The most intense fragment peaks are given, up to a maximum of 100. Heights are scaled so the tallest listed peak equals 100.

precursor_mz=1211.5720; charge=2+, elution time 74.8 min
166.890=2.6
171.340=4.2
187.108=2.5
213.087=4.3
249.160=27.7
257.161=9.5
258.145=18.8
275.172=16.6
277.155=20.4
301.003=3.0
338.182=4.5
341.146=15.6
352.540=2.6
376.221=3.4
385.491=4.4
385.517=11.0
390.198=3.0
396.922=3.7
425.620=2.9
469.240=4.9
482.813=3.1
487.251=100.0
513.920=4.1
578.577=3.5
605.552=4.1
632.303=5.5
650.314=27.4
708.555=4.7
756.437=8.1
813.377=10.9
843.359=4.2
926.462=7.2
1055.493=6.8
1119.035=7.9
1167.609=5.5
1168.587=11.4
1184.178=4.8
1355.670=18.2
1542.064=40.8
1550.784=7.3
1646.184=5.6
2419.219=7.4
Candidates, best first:
1) LYVDNDGQYWLELYYPDQK (0.99)
Mods: none
Calculated monoisotopic mass: 2421.1165 Da
Error: +5.3 ppm
Bonds covered: 9 of 18
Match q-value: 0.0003
Residues the ladder does not order: L1-Y2, D4-W10, L11-E12, Q18-K19
Matched peaks:
- 213.087: internal PD
- 249.160: a2
- 257.161: y2-H2O
- 258.145: y2-NH3
- 275.172: y2
- 277.155: b2
- 341.146: internal PDQ
- 376.221: b3
- 390.198: y3
- 469.240: y4-H2O
- 487.251: y4
- 632.303: y5-H2O
- 650.314: y5
- 813.377: y6
- 926.462: y7
- 1168.587: y9

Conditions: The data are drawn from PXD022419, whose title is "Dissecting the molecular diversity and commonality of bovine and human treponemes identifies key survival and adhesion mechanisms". Sample conditions: organism: Treponema phagedenis; material: cell pellet. The proteins were cleaved with trypsin. Acquired on Q Exactive.